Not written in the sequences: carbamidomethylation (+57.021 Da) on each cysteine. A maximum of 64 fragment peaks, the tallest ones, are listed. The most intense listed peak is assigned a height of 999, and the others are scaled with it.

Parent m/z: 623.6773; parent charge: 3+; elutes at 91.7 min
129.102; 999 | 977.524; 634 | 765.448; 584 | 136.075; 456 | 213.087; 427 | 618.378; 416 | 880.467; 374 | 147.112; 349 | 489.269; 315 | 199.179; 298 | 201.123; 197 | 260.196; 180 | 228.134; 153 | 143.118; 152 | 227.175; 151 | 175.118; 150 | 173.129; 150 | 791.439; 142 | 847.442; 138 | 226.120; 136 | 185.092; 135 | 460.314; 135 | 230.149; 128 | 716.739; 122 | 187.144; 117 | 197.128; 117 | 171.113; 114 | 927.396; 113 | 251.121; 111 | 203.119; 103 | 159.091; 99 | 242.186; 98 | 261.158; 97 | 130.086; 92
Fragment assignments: y1-H2O+ = 129.102; y1-NH3+ = 130.086; y1+ = 147.112; internal TV-CO = 173.129; internal PD-CO = 185.092; internal LI-CO = 199.179; internal TV = 201.123; internal PD = 213.087; internal LI = 227.175; b2+ = 230.149; y2-H2O+ = 242.186; y2+ = 260.196; internal IF = 261.158; y4+ = 460.314; y9++ = 489.269; y6+ = 618.378; y7+ = 765.448; b7+ = 791.439; y8+ = 880.467; y9+ = 977.524
Possible peptides:
1) TKLIFMGTPDFSATVLK	secure
Chemical formula: C87H141N19O24S
Explained intensity: 74%
Backbone bonds with an ion: 9 of 16
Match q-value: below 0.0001
Source protein: Methionyl-tRNA formyltransferase (fmt, Q8DVK4)
Position in protein: 2-18
Protein's organism: Streptococcus mutans
Residues the ladder does not order: T1-K2, L3-G7, S12-A13, T14-V15

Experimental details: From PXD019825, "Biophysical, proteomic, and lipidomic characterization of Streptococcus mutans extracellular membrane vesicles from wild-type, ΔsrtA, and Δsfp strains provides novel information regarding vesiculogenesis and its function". The sample originates from Streptococcus mutans serotype C. The proteins underwent trypsin digestion. MS used: Q Exactive HF.